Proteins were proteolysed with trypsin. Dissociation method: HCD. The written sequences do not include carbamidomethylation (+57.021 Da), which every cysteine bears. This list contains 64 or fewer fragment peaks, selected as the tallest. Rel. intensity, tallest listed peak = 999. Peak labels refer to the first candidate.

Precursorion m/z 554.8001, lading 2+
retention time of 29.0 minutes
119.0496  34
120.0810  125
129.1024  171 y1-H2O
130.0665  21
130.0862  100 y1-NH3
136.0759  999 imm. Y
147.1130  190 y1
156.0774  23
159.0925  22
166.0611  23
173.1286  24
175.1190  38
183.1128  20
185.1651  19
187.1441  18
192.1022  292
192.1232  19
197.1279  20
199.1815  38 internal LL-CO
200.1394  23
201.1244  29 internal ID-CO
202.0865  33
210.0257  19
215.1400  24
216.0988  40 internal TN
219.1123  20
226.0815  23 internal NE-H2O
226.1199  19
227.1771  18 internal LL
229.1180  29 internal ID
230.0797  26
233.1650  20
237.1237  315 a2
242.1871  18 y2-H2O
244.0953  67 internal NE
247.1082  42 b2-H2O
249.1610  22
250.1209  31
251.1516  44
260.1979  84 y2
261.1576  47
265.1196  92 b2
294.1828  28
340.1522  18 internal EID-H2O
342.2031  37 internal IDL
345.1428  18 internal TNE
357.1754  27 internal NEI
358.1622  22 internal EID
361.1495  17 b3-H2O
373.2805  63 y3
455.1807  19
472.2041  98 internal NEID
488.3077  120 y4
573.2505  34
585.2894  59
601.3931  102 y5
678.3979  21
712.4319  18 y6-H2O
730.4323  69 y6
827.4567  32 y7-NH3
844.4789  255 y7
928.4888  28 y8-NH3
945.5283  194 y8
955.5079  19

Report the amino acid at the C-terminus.
Lysine (K).

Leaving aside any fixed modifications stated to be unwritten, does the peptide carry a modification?
No.

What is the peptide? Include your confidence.
YTNEIDLLK [confident]

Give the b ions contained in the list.
b2.

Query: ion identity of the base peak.
At m/z 136.0759: imm. Y, corresponding to the immonium ion of tyrosine.

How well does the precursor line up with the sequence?
A theoretical m/z of 554.7979 puts the error at +4.0 ppm.